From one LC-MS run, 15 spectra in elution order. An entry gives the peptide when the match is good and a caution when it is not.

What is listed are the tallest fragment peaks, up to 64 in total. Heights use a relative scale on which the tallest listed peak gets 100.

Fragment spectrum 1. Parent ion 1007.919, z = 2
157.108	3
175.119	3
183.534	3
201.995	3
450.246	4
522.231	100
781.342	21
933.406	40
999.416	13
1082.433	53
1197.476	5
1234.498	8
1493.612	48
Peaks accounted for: 175.12 = y1 +R, 781.34 = y9, 1082.43 = y12 +GED, 1493.61 = y16, 522.23 = b4, 933.41 = b8, 1234.50 = b11 +GED, 157.11 = y1-H2O, 999.42 = parent-NH3(2+)
Possible peptides:
  RYSDPAQN[Deamidated]GEDSSGSGGSSR (fairly confident, 90%)
Cleavages seen: 4 of 19

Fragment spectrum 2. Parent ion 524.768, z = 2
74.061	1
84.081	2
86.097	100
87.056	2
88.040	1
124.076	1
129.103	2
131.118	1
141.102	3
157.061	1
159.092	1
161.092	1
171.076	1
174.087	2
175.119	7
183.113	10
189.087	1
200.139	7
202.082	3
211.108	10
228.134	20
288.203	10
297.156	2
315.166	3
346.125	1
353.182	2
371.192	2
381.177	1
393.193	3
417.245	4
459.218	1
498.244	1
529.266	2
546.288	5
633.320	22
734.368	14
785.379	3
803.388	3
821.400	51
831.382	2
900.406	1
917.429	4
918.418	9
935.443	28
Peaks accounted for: 175.12 = y1 +R, 288.20 = y2 +I, 417.25 = y3 +E, 546.29 = y4 +E, 633.32 = y5 +S, 734.37 = y6 +T, 821.40 = y7 +S, 935.44 = y8 +N, 228.13 = b2 +IN, 315.17 = b3 +S, 529.27 = y4-NH3, 803.39 = y7-H2O, 917.43 = y8-H2O, 918.42 = y8-NH3, 459.22 = y8-H2O(2+), 211.11 = b2-NH3, 297.16 = b3-H2O, 200.14 = a2, 161.09 = internal-ST-CO, 171.08 = internal-ST-H2O, 174.09 = internal-NS-CO, 189.09 = internal-ST, 202.08 = internal-NS, 346.13 = internal-SEE, 74.06 = imm. T, 86.10 = imm. L/I, 87.06 = imm. N
Possible peptides:
  INSTSEEIR (confident, 99%)
Cleavages seen: 8 of 8

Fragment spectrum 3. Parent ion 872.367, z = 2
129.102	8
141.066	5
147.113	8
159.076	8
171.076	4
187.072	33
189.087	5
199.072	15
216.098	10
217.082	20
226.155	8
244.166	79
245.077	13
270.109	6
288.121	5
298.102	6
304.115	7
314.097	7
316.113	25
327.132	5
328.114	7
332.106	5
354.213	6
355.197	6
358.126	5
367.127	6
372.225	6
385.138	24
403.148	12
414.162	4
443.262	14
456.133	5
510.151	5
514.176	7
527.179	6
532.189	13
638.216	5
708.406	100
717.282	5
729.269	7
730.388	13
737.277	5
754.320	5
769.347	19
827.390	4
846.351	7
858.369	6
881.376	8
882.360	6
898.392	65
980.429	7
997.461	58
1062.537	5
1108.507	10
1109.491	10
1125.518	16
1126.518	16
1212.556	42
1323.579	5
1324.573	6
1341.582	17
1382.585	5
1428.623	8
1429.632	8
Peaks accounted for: 147.11 = y1 +K, 244.17 = y2 +P, 372.23 = y3 +Q, 443.26 = y4 +A, 769.35 = y7 +N[Ammonia-loss]ND, 898.39 = y8 +E, 997.46 = y9 +V, 1125.52 = y10 +Q, 1212.56 = y11 +S, 1341.58 = y12 +E, 1428.62 = y13 +S, 187.07 = b2 +AD, 316.11 = b3 +E, 403.15 = b4 +S, 532.19 = b5 +E, 846.35 = b8 +SQV, 129.10 = y1-H2O, 226.16 = y2-H2O, 354.21 = y3-H2O, 355.20 = y3-NH3, 980.43 = y9-NH3, 1323.58 = y12-H2O, 1324.57 = y12-NH3, 298.10 = b3-H2O, 385.14 = b4-H2O, 514.18 = b5-H2O, 729.27 = b7-H2O, 159.08 = a2, 288.12 = a3, 189.09 = internal-ES-CO, 199.07 = internal-ES-H2O, 216.10 = internal-SQ, 217.08 = internal-ES, 245.08 = internal-DE, 304.12 = internal-SES, 456.13 = internal-EN[Ammonia-loss]ND, 1126.52 = y10 13C, 1429.63 = y13 13C
Possible peptides:
  ADESESQVEN[Ammonia-loss]NDAQPK (doubtful, 35%)
  ADESESQVENN[Ammonia-loss]DAQPK (doubtful, 35%)
The site of the modification is ambiguous.

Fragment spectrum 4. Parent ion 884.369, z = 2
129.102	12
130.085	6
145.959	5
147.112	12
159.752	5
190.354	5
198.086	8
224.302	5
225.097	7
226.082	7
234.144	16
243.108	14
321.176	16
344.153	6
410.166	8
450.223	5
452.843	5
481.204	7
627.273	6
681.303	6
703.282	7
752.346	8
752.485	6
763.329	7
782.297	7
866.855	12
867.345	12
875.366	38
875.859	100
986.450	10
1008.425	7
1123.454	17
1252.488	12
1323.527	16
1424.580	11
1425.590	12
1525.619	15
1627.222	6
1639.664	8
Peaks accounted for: 147.11 = y1 +K, 234.14 = y2 +S, 321.18 = y3 +S, 450.22 = y4 +E, 681.30 = y7 +GSS, 752.35 = y8 +A, 986.45 = y10 +YA, 1123.45 = y11 +D[Cation:Na], 1252.49 = y12 +E, 1323.53 = y13 +A, 1424.58 = y14 +T, 1525.62 = y15 +T, 763.33 = y15(2+), 1639.66 = y16 +N, 243.11 = b2 +QN, 344.15 = b3 +T, 782.30 = b7, 129.10 = y1-H2O, 130.09 = y1-NH3, 225.10 = b2-H2O, 226.08 = b2-NH3, 627.27 = b6-H2O, 875.37 = parent-H2O(2+), 875.86 = parent-NH3(2+), 1425.59 = y14 13C
Possible peptides:
  QNTTAEDYAAGSSESSK with a sodium ion in place of a proton (+21.982 Da) (unlocalised) (fairly confident, 90%)

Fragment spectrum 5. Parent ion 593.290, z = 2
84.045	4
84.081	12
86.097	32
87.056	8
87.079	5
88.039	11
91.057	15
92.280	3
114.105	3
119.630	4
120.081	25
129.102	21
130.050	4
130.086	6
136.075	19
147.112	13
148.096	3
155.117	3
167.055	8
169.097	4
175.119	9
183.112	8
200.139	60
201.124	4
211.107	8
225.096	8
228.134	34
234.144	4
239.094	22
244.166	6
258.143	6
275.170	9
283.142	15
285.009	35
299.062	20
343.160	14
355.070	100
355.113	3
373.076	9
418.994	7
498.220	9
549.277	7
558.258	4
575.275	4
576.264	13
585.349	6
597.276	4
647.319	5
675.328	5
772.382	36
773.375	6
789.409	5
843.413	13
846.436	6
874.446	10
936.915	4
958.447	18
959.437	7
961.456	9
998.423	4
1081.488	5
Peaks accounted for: 147.11 = y1 +K, 275.17 = y2 +Q, 576.26 = y5 +GEN[Deamidated], 675.33 = y6 +V, 772.38 = y7 +P, 843.41 = y8 +A, 958.45 = y9 +D, 228.13 = b2 +NL, 343.16 = b3 +D, 129.10 = y1-H2O, 130.09 = y1-NH3, 258.14 = y2-NH3, 211.11 = b2-NH3, 87.06 = a1, 200.14 = a2, 498.22 = internal-PVGEN[Deamidated], 84.05 = imm. E-H2O, 84.08 = imm. K-NH3, 86.10 = imm. L/I, 88.04 = imm. D
Possible peptides:
  NLDAPVGEN[Deamidated]QK (fairly confident, 95%)
Cleavages seen: 7 of 10

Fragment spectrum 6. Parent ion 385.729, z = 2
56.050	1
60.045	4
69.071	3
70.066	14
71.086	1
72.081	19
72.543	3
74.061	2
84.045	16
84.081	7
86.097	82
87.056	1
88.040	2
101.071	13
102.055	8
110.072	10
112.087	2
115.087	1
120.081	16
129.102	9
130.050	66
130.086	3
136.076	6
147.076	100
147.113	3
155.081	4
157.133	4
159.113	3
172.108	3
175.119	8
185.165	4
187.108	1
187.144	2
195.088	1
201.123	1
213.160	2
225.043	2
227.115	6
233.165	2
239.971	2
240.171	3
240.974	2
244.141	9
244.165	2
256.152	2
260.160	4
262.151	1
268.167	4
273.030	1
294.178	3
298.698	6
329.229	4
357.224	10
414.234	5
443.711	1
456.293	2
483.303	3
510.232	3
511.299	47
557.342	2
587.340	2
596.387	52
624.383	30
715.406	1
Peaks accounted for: 147.08 = y1 +Q, 260.16 = y2 +I, 414.23 = y4 +PG, 244.14 = b2 +SR, 357.22 = b3 +I, 511.30 = b5 +PG, 256.15 = b5(2+), 624.38 = b6 +I, 130.05 = y1-NH3, 227.12 = b2-NH3, 60.05 = a1, 329.23 = a3, 483.30 = a5, 596.39 = a6, 155.08 = internal-PG, 268.17 = internal-IPG, 70.07 = imm. P, 84.05 = imm. Q-NH3, 86.10 = imm. L/I, 101.07 = imm. Q, 112.09 = imm. R-NH3
Possible peptides:
  SRIPGIQ (tentative, 55%)
  SRIPGLQ (doubtful, 15%)
The sequence fits with Ile and with Leu.

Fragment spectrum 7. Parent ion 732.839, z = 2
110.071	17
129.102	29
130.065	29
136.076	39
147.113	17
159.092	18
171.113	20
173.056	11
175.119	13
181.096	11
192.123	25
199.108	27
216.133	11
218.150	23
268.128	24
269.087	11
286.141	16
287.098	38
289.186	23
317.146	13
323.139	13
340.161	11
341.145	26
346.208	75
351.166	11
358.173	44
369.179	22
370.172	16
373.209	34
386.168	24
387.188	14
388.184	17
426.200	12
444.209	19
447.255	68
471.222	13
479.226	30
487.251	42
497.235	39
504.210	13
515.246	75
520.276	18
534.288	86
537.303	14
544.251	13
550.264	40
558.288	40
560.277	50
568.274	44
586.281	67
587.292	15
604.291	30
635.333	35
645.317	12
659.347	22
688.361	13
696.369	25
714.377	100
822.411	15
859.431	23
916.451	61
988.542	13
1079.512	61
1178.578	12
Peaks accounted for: 147.11 = y1 +K, 373.21 = y3 +PE, 520.28 = y4 +F, 859.43 = y7 +PNQ, 916.45 = y8 +G, 1079.51 = y9 +Y, 1178.58 = y10 +V, 173.06 = b2 +GN[Deamidated], 287.10 = b3 +N, 386.17 = b4 +V, 129.10 = y1-H2O, 269.09 = b3-H2O, 358.17 = a4, 136.08 = imm. Y
Possible peptides:
  GN[Deamidated]NVYGPNQFPEK (fairly confident, 95%)
Cleavages seen: 8 of 12

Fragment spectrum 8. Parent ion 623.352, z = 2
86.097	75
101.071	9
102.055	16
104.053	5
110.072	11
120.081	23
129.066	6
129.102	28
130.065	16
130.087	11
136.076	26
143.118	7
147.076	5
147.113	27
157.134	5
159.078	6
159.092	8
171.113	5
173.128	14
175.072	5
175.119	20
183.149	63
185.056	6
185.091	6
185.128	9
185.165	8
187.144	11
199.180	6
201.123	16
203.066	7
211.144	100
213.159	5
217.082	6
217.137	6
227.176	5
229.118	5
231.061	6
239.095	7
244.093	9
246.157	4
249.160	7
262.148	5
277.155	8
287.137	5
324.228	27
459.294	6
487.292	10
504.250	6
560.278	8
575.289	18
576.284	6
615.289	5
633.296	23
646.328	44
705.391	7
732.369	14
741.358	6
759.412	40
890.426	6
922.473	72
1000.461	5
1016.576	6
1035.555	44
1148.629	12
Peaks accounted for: 175.12 = y1 +R, 246.16 = y2 +A, 504.25 = y5 +NSG, 575.29 = y6 +A, 646.33 = y7 +A, 759.41 = y8 +L, 922.47 = y9 +Y, 1035.56 = y10 +I, 211.14 = b2 +PL, 324.23 = b3 +I, 487.29 = b4 +Y, 183.15 = a2, 459.29 = a4, 101.07 = internal-GA-CO, 129.07 = internal-GA, 157.13 = internal-LA-CO, 185.13 = internal-LA, 199.18 = internal-LI-CO, 227.18 = internal-LI, 249.16 = internal-IY-CO, 277.16 = internal-IY, 86.10 = imm. L/I, 136.08 = imm. Y
Possible peptides:
  PLIYLAANSGAR (confident, 99%)
Cleavages seen: 8 of 11

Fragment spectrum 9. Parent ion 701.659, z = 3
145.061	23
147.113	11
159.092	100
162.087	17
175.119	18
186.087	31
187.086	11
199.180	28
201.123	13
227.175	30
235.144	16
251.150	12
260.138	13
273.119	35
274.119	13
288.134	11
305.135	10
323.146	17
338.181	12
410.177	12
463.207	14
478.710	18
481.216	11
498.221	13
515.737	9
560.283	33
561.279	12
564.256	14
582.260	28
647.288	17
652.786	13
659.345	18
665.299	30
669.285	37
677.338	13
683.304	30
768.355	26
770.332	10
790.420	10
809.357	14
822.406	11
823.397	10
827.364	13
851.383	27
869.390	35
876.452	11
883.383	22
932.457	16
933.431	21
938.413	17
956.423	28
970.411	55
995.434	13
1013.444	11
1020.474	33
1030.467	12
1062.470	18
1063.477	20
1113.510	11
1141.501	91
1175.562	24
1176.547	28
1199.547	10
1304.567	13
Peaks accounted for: 175.12 = y1 +R, 338.18 = y2 +Y, 669.29 = y5 +SDE, 768.36 = y6 +V, 883.38 = y7 +D, 970.41 = y8 +S, 251.15 = b2 +HL, 677.34 = b6, 790.42 = b7 +L, 1020.47 = b9 +N[Deamidated]D, 869.39 = y15-H2O(2+), 956.42 = b17-NH3(2+)
Possible peptides:
  HLPQSNLN[Deamidated]DISDVSDEYR (confident, 98%)
Cleavages seen: 10 of 17

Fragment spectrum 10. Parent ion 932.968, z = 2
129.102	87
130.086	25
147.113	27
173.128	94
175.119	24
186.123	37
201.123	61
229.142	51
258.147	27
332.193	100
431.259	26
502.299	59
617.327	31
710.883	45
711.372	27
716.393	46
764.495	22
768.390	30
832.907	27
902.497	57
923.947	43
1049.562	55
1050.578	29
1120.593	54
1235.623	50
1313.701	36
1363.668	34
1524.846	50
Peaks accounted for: 147.11 = y1 +K, 332.19 = y3 +GQ, 431.26 = y4 +V, 502.30 = y5 +A, 617.33 = y6 +D, 716.39 = y7 +V, 902.50 = y9 +SV, 1049.56 = y10 +F, 1120.59 = y11 +A, 1235.62 = y12 +D, 710.88 = y14(2+) +GK, 768.39 = y15(2+) +N[Deamidated], 832.91 = y16(2+) +E, 201.12 = b2 +SI, 129.10 = y1-H2O, 130.09 = y1-NH3, 258.15 = y2-NH3, 173.13 = a2, 186.12 = internal-GK
Possible peptides:
  SIEN[Deamidated]GKDAFSVVDAVGQK (fairly confident, 90%)
Cleavages seen: 13 of 17

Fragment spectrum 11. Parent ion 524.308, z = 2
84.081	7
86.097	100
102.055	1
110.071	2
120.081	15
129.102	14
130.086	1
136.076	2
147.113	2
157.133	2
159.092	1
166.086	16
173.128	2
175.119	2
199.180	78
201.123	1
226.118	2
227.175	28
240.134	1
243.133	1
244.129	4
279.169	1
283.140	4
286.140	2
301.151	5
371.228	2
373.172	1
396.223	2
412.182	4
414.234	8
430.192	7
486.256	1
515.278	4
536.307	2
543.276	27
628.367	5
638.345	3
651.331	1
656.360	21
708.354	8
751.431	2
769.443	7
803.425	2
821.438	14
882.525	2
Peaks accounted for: 166.09 = y1 +F, 279.17 = y2 +I, 536.31 = y4 +KE, 651.33 = y5 +D, 708.35 = y6 +G, 821.44 = y7 +I, 227.18 = b2 +LI, 769.44 = b7, 882.53 = b8 +I, 803.43 = y7-H2O, 751.43 = b7-H2O, 199.18 = a2, 243.13 = internal-EI, 244.13 = internal-DK, 286.14 = internal-IGD, 301.15 = internal-GDK, 371.23 = internal-KEI, 373.17 = internal-DKE, 414.23 = internal-IGDK, 430.19 = internal-GDKE, 486.26 = internal-DKEI, 84.08 = imm. K-NH3, 86.10 = imm. L/I, 102.06 = imm. E, 120.08 = imm. F
Possible peptides:
  LIIGDKEIF (confident, 99%)
Cleavages seen: 6 of 8

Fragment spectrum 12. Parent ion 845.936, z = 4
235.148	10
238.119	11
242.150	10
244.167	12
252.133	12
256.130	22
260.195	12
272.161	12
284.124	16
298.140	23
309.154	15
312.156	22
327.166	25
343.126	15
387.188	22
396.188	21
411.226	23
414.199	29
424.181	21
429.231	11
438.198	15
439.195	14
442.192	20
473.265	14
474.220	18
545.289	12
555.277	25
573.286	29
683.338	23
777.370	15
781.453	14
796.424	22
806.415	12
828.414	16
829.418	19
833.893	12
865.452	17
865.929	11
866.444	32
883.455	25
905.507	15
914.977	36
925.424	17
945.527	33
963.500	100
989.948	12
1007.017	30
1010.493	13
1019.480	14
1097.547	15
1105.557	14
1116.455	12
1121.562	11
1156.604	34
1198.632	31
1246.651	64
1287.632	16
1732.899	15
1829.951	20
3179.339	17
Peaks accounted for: 260.20 = y2 +IK, 781.45 = y7, 1156.60 = y10 +PYD, 1287.63 = y11 +M, 866.44 = y15(2+), 914.98 = y16(2+) +P, 963.50 = y17(2+) +P, 1007.02 = y18(2+) +S, 806.42 = y31(4+), 272.16 = b3 +SAI, 387.19 = b4 +D, 474.22 = b5 +S, 573.29 = b6 +V, 828.41 = b9 +PAS, 555.28 = b6-H2O, 244.17 = a3, 545.29 = a6, 238.12 = internal-PAS-H2O, 256.13 = internal-PAS, 327.17 = internal-PASA, 414.20 = internal-PASAS
Possible peptides:
  SAIDSVPASASPTALSPPPPHLMPYDHAAEIIK (fairly confident, 90%)
Cleavages seen: 14 of 32

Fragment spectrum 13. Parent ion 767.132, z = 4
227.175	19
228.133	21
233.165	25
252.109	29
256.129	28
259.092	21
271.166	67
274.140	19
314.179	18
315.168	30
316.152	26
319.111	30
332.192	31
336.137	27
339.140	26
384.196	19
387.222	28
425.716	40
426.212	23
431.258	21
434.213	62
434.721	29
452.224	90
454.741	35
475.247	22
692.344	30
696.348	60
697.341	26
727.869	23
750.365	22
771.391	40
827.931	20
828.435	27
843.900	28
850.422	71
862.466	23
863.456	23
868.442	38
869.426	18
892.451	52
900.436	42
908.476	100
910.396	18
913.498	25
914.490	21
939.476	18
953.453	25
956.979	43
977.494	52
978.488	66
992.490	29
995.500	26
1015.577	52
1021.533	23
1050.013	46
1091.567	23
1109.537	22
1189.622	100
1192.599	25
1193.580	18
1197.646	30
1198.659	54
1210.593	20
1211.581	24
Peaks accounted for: 332.19 = y3 +QGK, 431.26 = y4 +V, 1021.53 = y9, 1189.62 = y11 +PA, 727.87 = y14(2+) +GAH, 771.39 = y15(2+) +S, 827.93 = y16(2+) +L, 892.45 = y17(2+) +E, 956.98 = y18(2+) +E, 992.49 = y19(2+) +A, 1050.01 = y20(2+) +D, 252.11 = b2 +NH, 339.14 = b3 +S, 452.22 = b4 +I, 696.35 = b6 +PF, 384.20 = b7(2+) +A, 868.44 = b8 +T, 434.72 = b8(2+), 315.17 = y3-NH3, 434.21 = b4-H2O, 750.37 = b7-NH3, 850.42 = b8-H2O, 425.72 = b8-H2O(2+), 426.21 = b8-NH3(2+), 475.25 = b9-H2O(2+), 228.13 = internal-VQ, 259.09 = internal-EE, 316.15 = internal-TVD, 828.44 = y16(2+) 13C
Possible peptides:
  NHSIPFATVDAEELSGAHPAEVQSFVQGK (confident, 99%)
Cleavages seen: 17 of 28

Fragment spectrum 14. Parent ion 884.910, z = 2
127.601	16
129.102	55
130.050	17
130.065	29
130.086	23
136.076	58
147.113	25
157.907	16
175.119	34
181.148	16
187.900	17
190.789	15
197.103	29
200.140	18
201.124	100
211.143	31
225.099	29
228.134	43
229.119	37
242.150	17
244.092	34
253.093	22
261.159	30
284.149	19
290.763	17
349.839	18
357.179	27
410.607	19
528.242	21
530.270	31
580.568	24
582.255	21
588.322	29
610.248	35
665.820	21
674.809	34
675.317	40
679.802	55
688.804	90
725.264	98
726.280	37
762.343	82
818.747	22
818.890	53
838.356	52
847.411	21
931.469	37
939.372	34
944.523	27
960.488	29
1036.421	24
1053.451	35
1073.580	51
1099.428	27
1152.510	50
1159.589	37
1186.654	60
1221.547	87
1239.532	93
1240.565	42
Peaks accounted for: 530.27 = y4, 931.47 = y9, 1159.59 = y11 +DI, 229.12 = b2 +DI, 610.25 = b5 +EDH, 725.26 = b6 +D, 838.36 = b7 +I, 1053.45 = b10 +GSA, 1152.51 = b11 +V, 1239.53 = b12 +S, 688.80 = b13(2+) +H, 762.34 = b14(2+) +F, 818.89 = b15(2+) +L, 228.13 = y2-H2O, 1221.55 = b12-H2O, 679.80 = b13-H2O(2+), 201.12 = a2, 582.26 = a5, 197.10 = internal-SH-CO, 225.10 = internal-SH, 253.09 = internal-DH, 261.16 = internal-FL
Possible peptides:
  DIEDHDIGSAVSHFLN (confident, 99%)
Cleavages seen: 10 of 15

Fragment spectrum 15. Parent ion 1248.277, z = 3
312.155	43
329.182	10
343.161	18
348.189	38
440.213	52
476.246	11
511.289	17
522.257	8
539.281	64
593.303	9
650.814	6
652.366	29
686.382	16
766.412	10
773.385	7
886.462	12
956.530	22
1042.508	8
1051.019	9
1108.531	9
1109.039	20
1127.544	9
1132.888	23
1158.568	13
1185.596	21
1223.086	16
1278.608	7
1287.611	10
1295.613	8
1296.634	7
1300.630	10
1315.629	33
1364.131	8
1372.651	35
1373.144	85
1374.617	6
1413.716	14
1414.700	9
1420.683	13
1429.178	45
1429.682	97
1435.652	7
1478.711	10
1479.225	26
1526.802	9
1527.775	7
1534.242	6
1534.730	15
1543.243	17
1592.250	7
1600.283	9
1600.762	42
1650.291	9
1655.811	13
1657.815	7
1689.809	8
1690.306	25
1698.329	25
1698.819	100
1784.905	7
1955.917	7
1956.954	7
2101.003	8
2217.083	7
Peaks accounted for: 476.25 = y5, 686.38 = y7 +PI, 956.53 = y9 +RN, 1185.60 = y11 +ND, 593.30 = y11(2+), 1300.63 = y12 +D, 650.81 = y12(2+), 1413.72 = y13 +L, 1526.80 = y14 +I, 1655.81 = y15 +E, 2101.00 = y18 +QW[Dioxidation]V, 1051.02 = y18(2+), 1108.53 = y19(2+) +D, 1315.63 = y23(2+), 1372.65 = y24(2+) +N, 1429.18 = y25(2+) +I, 1478.71 = y26(2+) +V, 1600.28 = y28(2+) +DQ, 348.19 = b3 +AYI, 886.46 = b8, 1527.78 = b14, 1698.33 = b29(2+), 1955.92 = y17-NH3, 1042.51 = y18-NH3(2+), 1278.61 = y22-NH3(2+), 1364.13 = y24-NH3(2+), 1420.68 = y25-NH3(2+), 1534.24 = y27-NH3(2+), 1689.81 = b29-NH3(2+), 312.16 = internal-PVD, 343.16 = internal-VDQ, 440.21 = internal-PVDQ, 539.28 = internal-PVDQV, 652.37 = internal-PVDQVI, 1109.04 = y19(2+) 13C, 1373.14 = y24(2+) 13C, 1429.68 = y25(2+) 13C, 1479.23 = y26(2+) 13C, 1690.31 = b29-NH3(2+) 13C
Possible peptides:
  AYIPVDQVINGEEVDQW[Dioxidation]VEILDNDRNPIQGGSK (fairly confident, 85%)
Cleavages seen: 17 of 32

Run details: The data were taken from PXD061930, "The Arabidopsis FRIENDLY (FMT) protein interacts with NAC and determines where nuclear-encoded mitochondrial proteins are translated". Derived from Arabidopsis thaliana. Sample details: material: seedlings; time: 8 days growth, 6 h biotin labelling; medium: liquid medium; extract: streptavidin-purified biotinylated proteins, on-bead trypsin digest. Proteolysis: trypsin. The instrument used was Q Exactive Plus.